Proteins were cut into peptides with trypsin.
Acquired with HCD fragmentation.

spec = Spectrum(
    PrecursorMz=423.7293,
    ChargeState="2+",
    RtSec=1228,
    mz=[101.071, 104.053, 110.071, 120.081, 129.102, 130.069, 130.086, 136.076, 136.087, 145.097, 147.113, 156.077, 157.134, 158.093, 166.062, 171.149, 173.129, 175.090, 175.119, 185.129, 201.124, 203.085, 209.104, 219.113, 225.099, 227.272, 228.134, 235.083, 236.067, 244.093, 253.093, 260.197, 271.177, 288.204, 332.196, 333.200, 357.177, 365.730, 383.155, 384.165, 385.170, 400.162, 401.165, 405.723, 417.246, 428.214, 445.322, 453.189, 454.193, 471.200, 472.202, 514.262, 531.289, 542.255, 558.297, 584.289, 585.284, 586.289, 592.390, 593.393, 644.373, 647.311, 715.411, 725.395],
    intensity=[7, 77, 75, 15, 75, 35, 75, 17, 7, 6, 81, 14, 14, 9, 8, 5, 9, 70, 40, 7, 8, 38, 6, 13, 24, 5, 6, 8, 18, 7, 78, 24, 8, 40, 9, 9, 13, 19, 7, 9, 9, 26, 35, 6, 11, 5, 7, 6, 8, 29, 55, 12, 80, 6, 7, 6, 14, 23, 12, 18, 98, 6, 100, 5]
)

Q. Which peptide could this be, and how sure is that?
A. MAINELR (0.99)

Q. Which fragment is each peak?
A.
715.411 y6
644.373 y5
531.289 y4
104.053 imm. M
175.090 a2
288.204 y2
175.119 y1
203.085 b2
357.177 internal INE
514.262 y4-NH3
417.246 y3
158.093 y1-NH3
271.177 y2-NH3
428.214 internal AINE